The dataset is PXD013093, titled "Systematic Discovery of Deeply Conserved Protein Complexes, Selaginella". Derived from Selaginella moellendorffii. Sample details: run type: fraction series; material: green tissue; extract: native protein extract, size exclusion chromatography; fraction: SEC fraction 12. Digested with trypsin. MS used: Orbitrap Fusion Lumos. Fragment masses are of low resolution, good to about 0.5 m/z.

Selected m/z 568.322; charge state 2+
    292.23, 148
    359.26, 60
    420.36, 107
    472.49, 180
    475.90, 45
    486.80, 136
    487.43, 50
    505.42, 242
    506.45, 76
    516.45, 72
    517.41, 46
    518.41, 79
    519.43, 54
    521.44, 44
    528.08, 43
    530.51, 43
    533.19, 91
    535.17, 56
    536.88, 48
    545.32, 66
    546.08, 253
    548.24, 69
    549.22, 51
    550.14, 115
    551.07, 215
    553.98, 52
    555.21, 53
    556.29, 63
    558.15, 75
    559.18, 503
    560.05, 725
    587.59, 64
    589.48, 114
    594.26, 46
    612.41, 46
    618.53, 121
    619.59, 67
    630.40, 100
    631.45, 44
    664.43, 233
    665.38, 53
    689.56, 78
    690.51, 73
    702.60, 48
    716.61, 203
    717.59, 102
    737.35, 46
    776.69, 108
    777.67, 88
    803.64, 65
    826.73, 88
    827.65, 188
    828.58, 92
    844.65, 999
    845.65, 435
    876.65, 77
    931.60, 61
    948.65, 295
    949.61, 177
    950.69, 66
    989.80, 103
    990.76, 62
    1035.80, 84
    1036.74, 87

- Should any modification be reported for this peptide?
  No, none to report.

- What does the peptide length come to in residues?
  The peptide is 9 residues long.

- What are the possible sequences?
  YKQEDIVLK (confidence 99%)

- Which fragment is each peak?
  b2 = 292.23; b3 = 420.36; y4 = 472.49; a4 = 521.44; precursor-H2O²⁺ = 559.18; y5 = 587.59; b5 = 664.43; b5+i = 665.38; y6 = 716.61; y6+i = 717.59; y7-NH3 = 827.65; y7-NH3+i = 828.58; y7 = 844.65; y7+i = 845.65; b7 = 876.65; b8 = 989.80; b8+i = 990.76

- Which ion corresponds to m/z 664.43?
  m/z 664.43 is b5: the first 5 residues (YKQED), charge 1+.